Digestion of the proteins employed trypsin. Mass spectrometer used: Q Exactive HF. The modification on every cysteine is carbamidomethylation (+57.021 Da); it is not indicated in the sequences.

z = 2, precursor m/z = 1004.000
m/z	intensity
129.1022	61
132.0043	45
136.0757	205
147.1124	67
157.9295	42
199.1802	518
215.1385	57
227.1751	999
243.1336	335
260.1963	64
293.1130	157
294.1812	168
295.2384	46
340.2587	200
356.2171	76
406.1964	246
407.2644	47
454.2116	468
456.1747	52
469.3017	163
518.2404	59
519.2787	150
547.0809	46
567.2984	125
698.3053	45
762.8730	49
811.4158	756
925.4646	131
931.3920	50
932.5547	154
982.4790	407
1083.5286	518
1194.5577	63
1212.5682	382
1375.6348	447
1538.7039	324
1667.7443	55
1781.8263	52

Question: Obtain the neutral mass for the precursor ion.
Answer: Neutral mass: 2005.985 Da; formula: (m/z − 1.00728) × 2.

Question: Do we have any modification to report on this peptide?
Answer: None.

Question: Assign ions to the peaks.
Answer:
147.1124: y1
294.1812: y2
454.2116: y3
567.2984: y4
811.4158: y6
925.4646: y7
982.4790: y8
1083.5286: y9
1212.5682: y10
1375.6348: y11
1538.7039: y12
1667.7443: y13
227.1751: b2
340.2587: b3
469.3017: b4
129.1022: y1-H2O
1194.5577: y10-H2O
199.1802: a2
215.1385: LE-CO internal
243.1336: LE internal
293.1130: EY internal
356.2171: LLE internal
406.1964: LEY internal
456.1747: EYY internal
518.2404: PFLC internal
519.2787: LLEY internal
136.0757: imm. Y

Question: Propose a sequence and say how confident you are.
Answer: {"ILLEYYETGNPFLCFK": "99%"}